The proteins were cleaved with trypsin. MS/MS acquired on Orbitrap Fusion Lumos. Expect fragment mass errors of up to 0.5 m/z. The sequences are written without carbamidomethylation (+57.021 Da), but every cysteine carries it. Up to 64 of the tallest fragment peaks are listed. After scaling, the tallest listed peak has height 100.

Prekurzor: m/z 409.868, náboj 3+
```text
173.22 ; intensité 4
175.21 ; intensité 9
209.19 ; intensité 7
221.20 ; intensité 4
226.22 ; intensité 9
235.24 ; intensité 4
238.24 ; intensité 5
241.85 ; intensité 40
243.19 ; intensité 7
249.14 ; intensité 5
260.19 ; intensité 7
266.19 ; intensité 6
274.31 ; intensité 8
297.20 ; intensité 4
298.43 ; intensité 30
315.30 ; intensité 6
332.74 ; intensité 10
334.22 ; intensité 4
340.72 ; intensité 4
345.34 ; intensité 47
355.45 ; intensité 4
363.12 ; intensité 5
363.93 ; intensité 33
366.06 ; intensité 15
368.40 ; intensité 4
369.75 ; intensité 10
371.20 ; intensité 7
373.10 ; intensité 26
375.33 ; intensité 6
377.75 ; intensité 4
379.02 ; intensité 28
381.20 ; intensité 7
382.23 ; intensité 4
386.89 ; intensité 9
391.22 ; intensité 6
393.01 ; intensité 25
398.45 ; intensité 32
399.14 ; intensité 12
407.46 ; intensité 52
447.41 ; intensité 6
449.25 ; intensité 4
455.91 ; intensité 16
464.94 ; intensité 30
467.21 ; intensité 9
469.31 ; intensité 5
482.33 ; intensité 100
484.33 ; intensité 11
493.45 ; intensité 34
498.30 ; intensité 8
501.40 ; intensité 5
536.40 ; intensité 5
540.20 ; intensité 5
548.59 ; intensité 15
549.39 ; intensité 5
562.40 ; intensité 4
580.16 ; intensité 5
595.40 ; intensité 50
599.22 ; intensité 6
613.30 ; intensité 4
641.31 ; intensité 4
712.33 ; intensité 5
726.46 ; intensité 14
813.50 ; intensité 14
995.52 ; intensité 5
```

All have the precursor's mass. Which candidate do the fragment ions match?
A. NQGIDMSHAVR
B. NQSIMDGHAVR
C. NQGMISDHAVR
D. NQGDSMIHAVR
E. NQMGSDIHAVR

D: NQGDSMIHAVR. The number of matched b and y ions is 9 for A, 10 for B, 10 for C, 15 for D and 12 for E.

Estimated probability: 99%
Ion assignments: 173.22 -> y3^2+, 175.21 -> y1, 226.22 -> b2-17, 241.85 -> y4^2+, 243.19 -> b2, 274.31 -> y2, 298.43 -> y5^2+, 345.34 -> y3, 363.93 -> y6^2+, 398.45 -> y7-18^2+, 407.46 -> y7^2+, 455.91 -> y8-18^2+, 464.94 -> y8^2+, 482.33 -> y4, 493.45 -> y9^2+, 595.40 -> y5, 726.46 -> y6, 813.50 -> y7